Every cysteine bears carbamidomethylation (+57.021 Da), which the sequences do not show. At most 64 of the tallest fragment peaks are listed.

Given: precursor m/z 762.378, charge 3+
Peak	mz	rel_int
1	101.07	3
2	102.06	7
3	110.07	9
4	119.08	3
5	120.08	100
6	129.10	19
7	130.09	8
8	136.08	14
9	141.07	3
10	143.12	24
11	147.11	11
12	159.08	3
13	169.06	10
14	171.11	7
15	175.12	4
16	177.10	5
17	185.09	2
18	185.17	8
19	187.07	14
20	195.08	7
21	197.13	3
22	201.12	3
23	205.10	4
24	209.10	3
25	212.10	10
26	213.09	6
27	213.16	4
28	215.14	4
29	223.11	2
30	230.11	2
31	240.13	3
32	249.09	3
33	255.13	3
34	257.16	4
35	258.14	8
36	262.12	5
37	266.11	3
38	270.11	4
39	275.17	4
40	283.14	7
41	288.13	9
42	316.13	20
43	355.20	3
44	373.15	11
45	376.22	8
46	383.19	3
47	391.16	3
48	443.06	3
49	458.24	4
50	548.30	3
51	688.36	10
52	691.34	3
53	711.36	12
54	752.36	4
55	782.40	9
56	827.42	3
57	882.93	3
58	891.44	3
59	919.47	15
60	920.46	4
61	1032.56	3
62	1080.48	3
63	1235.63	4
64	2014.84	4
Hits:
  EGFGIETGLM(ox)TTIHAYTATQK 0.99
PTMs: oxidation on M10 | Molecular formula: C100H157N25O34S | Calculated mass: 2284.1045 Da | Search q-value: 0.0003 | Measured neutral mass: 2284.112 Da
Fragment assignments: imm(Q) 101.07, a(1) 102.06, imm(H) 110.07, imm(F) 120.08, y(1)-H2O 129.10, y(1)-NH3 130.09, imm(Y) 136.08, int GI-CO 143.12, y(1) 147.11, a(2) 159.08, b(2)-H2O 169.06, int GI 171.11, int GF-CO 177.10, b(2) 187.07, int TI-H2O 197.13, int GF 205.10, int HA 209.10, int TQ-H2O 212.10, int TI 215.14, int TQ 230.11, int M(ox)T 249.09, y(2)-H2O 257.16, y(2)-NH3 258.14, int GFG 262.12, y(2) 275.17, b(3)-H2O 316.13, b(4)-H2O 373.15, y(3) 376.22, y(7)-NH3++ 383.19, b(4) 391.16, y(5) 548.30, y(12)++ 691.34, y(6) 711.36, b(14)++ 752.36, y(7) 782.40, y(16)-NH3++ 882.93, y(16)++ 891.44

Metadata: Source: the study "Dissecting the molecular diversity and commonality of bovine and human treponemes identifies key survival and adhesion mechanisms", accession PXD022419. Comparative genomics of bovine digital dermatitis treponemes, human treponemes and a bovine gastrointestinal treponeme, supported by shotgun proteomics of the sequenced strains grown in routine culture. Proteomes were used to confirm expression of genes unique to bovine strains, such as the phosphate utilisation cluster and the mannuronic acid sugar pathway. Conditions of this sample: material: cell pellet. Digestion: trypsin. Spectra were acquired on Q Exactive.